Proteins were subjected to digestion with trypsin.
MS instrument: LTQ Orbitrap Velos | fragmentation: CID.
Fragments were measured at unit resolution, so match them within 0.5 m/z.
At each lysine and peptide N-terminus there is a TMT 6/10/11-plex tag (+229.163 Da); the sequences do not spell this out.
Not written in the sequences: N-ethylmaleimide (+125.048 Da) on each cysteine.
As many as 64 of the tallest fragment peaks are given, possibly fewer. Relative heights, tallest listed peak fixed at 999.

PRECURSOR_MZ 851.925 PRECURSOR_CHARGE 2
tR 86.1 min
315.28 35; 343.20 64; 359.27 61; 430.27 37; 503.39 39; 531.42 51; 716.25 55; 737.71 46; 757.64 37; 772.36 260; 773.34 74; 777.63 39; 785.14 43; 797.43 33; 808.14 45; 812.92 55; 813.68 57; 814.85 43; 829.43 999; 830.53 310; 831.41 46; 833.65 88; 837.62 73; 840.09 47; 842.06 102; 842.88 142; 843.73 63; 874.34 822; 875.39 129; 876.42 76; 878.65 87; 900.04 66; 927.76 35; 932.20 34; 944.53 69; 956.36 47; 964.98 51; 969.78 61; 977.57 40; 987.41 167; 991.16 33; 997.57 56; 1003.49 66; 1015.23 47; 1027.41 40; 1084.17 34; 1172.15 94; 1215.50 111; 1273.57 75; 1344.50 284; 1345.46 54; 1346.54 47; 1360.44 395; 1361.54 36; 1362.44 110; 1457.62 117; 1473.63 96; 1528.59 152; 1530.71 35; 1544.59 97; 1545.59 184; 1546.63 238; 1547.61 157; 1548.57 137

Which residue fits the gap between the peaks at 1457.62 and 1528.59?
The distance between the peaks is 70.97, which fits the residue mass of alanine (A), 71.04.

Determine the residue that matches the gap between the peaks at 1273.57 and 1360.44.
The spacing comes out at 86.87. That corresponds to serine (S), residue mass 87.03.

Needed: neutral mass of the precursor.
1701.835 Da, where the mass equals 2 times (m/z − 1.00728).

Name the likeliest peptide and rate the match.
{"LSTCDLCEIAR": "high"}

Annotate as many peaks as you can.
359.27 → y3
716.25 → y5
829.43 → y6
1273.57 → y9
1360.44 → y10
343.20 → b1
430.27 → b2
874.34 → b5
987.41 → b6
1215.50 → b7
1344.50 → b8
1457.62 → b9
1528.59 → b10
315.28 → a1
503.39 → a3
842.88 → precursor-H2O++
830.53 → y6 M+1
875.39 → b5 M+1
1345.46 → b8 M+1
1361.54 → y10 M+1

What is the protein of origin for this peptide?
AMP deaminase 3 (Ampd3, O08739), residues 687 to 697.

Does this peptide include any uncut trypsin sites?
None present.

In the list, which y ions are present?
y3, y5, y6, y9 and y10.

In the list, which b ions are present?
b1, b2, b5, b6, b7, b8, b9 and b10.